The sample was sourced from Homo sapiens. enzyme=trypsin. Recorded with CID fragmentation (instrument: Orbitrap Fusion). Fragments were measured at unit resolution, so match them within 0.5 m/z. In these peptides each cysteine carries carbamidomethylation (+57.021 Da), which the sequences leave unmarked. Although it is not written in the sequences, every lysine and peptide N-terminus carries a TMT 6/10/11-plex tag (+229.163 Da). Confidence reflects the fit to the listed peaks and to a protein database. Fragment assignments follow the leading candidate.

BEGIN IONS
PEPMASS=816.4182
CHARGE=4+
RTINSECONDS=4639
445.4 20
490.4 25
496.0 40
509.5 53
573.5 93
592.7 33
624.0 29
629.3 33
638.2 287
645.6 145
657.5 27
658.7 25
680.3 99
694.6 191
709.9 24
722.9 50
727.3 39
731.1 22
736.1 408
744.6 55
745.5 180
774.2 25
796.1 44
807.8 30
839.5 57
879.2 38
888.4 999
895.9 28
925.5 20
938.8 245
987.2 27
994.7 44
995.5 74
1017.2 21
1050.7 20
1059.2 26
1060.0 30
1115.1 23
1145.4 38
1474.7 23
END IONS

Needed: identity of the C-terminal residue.
It is lysine (K).

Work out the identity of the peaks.
496.0 y4(2+), 645.6 y7(2+) +PSD, 709.9 y8(2+) +E, 796.1 y10(2+) +TA, 839.5 y11(2+) +S, 888.4 y12(2+) +P, 938.8 y13(2+) +T, 490.4 b2 +ME, 774.2 b4 +FH, 1145.4 b7 +DQQ, 573.5 b7(2+), 638.2 b8(2+) +E, 694.6 b9(2+) +L, 736.1 b10-18(2+)

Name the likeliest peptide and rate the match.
{"MEFHDQQELTPSTAEPSDQKEK": "99%"}

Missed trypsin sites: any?
The number of missed sites is 1: after K20.